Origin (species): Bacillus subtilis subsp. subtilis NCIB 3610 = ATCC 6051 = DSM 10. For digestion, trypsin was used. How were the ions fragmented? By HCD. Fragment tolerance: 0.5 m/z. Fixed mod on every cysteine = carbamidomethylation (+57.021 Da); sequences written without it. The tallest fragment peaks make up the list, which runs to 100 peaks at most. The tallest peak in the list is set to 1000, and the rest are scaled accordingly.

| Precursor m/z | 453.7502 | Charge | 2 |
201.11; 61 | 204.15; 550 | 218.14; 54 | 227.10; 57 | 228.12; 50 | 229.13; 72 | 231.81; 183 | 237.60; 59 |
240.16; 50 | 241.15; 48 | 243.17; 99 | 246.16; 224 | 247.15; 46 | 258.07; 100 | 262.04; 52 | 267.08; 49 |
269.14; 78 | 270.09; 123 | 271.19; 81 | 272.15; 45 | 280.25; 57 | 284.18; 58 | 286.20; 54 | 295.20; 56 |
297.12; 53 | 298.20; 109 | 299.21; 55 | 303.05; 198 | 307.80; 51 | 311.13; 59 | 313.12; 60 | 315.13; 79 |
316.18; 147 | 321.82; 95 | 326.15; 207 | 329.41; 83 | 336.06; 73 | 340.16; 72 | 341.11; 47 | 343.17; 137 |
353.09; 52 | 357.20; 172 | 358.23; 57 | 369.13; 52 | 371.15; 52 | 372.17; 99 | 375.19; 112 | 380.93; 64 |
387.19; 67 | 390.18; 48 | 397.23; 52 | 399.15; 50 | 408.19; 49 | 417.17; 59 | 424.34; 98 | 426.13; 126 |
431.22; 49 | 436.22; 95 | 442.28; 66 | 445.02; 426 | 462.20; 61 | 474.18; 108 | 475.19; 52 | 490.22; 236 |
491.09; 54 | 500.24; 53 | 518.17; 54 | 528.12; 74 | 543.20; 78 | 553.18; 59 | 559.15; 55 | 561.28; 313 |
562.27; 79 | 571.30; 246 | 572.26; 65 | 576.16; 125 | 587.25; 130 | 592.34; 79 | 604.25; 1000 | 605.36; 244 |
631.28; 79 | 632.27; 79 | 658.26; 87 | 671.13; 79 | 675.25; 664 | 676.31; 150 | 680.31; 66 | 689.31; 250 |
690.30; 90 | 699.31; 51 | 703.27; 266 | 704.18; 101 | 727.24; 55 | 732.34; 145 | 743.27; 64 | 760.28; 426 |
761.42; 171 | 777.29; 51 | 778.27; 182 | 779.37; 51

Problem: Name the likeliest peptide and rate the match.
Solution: RWFNVGK, 95%

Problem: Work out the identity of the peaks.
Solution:
204.15  y(2)
315.13  a(2)
326.15  b(2)-NH3
343.17  b(2)
417.17  y(4)
445.02  parent-H2O 2+
462.20  a(3)
490.22  b(3)
491.09  b(3) 13C
587.25  b(4)-NH3
604.25  b(4)
605.36  b(4) 13C
703.27  b(5)
704.18  b(5) 13C
732.34  a(6) or y(6)-H2O
760.28  b(6)
761.42  b(6) 13C